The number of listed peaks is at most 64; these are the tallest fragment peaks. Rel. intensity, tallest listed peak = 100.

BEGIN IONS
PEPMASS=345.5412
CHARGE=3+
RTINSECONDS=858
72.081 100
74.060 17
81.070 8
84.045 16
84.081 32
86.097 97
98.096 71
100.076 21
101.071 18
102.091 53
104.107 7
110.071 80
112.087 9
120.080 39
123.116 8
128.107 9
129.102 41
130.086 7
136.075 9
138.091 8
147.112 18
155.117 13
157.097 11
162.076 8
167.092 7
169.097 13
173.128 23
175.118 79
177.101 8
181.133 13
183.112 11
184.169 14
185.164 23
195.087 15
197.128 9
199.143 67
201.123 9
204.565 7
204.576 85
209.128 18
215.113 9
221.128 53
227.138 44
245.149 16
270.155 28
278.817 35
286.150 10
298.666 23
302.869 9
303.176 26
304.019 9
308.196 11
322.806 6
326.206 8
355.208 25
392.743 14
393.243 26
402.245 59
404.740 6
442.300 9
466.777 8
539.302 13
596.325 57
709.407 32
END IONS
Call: [+26.0157]-VTVLGHVQR
Confidence in the match: moderate
Close rivals: n/a
Precursor neutral mass: 1033.602 Da
Annotation:
| m/z | ion |
|---|---|
| 175.118 | y1+ |
| 303.176 | y2+ |
| 402.245 | y3+ |
| 539.302 | y4+ |
| 270.155 | y4++ |
| 596.325 | y5+ |
| 298.666 | y5++ |
| 709.407 | y6+ |
| 355.208 | y6++ |
| 404.740 | y7++ |
| 227.138 | b2+ |
| 326.206 | b3+ |
| 286.150 | y2-NH3+ |
| 209.128 | b2-H2O+ |
| 308.196 | b3-H2O+ |
| 98.096 | a1+ |
| 199.143 | a2+ |
| 167.092 | internal-GH-CO |
| 173.128 | internal-TV-CO |
| 183.112 | internal-TV-H2O |
| 195.087 | internal-GH |
| 201.123 | internal-TV |
| 72.081 | Imm-V |
| 74.060 | Imm-T |
| 84.045 | Imm-Q-NH3 |
| 86.097 | Imm-L/I |
| 101.071 | Imm-Q |
| 110.071 | Imm-H |
| 112.087 | Imm-R-NH3 |

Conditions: The specimen is from Mus musculus. Sample conditions: treatment: anti-DBT antibody pull-down. Digest: trypsin. Instrument: Q Exactive; fragmentation: HCD.